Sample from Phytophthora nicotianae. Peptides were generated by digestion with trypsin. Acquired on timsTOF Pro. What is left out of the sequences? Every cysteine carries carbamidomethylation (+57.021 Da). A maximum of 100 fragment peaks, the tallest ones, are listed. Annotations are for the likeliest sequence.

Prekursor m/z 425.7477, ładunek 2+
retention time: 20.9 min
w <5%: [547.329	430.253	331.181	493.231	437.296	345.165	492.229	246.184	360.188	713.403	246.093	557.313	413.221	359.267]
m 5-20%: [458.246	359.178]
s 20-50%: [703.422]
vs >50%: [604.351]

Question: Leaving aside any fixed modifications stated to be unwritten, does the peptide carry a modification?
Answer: No, nothing to report.

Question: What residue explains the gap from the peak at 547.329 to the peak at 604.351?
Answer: The match is glycine (G): gap 57.022, residue mass 57.021.

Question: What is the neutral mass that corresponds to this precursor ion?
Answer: In daltons, 849.481, from (m/z − 1.00728) × 2.

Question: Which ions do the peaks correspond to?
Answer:
internal-GGM 246.093
y2 246.184
internal-GGMI 359.178
y3 359.267
b5 492.229
y5 547.329
y6 604.351
y7 703.422

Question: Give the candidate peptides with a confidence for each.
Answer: {"FVGGMIVK": "99%"}

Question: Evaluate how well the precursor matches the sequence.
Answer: Using the theoretical m/z of 425.7464, one obtains an error of +3.1 ppm.